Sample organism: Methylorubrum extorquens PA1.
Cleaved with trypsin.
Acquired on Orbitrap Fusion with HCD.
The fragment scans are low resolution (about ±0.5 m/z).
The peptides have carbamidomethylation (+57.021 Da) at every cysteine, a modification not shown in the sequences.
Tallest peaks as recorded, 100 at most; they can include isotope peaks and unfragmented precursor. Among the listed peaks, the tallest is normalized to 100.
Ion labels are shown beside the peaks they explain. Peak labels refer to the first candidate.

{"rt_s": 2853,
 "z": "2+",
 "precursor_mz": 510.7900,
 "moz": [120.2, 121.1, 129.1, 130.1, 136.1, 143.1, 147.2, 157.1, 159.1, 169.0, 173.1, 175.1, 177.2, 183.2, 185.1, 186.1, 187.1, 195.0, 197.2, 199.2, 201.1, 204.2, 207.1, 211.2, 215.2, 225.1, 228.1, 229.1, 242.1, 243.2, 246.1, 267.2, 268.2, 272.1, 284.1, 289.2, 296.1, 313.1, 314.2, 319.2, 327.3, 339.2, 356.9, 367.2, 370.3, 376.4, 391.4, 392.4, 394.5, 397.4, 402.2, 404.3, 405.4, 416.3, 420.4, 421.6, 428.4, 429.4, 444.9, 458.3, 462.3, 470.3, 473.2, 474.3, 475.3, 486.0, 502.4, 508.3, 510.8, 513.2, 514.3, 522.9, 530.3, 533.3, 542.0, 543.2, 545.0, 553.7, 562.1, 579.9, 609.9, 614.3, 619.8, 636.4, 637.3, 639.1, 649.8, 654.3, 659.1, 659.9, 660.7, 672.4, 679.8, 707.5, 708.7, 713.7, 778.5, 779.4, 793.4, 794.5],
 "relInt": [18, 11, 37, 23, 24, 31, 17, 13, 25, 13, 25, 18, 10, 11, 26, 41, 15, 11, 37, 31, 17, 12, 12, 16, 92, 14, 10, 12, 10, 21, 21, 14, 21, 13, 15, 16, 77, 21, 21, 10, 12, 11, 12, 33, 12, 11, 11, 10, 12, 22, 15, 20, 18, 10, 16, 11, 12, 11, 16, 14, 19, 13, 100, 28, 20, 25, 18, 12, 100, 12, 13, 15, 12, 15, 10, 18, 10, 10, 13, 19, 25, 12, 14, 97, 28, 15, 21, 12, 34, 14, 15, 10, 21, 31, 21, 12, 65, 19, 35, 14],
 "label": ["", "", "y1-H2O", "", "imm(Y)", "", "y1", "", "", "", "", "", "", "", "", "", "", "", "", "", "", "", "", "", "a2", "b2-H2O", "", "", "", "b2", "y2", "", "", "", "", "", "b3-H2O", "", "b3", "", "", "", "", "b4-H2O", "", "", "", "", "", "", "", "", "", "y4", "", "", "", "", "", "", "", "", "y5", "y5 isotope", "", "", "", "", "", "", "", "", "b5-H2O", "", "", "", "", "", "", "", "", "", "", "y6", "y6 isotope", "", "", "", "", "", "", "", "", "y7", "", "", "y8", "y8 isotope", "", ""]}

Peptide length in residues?
A total of 10 residues.

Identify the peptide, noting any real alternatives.
EIAAYGGLVK
Assignment confidence: almost certain

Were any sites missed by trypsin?
Missed sites: 0.

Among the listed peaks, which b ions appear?
b2 and b3.

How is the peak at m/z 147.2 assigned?
m/z 147.2 is assigned as y1, that is, the last residue (K), charge 1+.

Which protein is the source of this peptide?
NADH-quinone oxidoreductase subunit M (KEC54_06115, A0AAX3WIE7), residues 359 to 368; it is shared, with other genes numbering 1.